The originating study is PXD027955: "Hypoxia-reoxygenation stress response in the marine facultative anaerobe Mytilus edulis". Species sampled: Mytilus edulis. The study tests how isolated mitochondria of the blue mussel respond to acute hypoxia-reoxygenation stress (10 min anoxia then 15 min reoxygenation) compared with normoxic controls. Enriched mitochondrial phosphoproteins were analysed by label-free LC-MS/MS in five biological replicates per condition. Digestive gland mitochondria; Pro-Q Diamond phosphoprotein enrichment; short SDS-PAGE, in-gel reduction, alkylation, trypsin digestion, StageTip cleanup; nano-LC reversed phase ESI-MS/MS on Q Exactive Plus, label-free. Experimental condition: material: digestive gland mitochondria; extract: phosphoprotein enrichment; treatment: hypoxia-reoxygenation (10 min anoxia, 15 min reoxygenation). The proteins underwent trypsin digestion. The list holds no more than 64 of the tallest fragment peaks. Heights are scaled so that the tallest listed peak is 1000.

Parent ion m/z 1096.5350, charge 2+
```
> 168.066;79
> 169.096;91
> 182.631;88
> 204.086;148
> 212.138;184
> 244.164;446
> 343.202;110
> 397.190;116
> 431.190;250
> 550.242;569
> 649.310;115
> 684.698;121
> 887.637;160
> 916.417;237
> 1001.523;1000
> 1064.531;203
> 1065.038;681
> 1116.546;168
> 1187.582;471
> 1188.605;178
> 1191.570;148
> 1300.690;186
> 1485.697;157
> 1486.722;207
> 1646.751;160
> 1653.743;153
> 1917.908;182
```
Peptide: M[Oxidation]KPAFDWLADPAALVGSSGDK [probable]
Formula: C98H150N24O31S | Intensity explained: 46% | Organism: Mytilus edulis | Order not shown by the fragments: M1-L8, P11-L14, G16-K21
Assigned peaks: 550.242 [y6], 649.310 [y7], 1001.523 [y11], 1116.546 [y12], 1187.582 [y13], 212.138 [b2-CH4SO], 1064.531 [parent-CH4SO(2+)], 169.096 [int. PA], 431.190 [int. PAFD]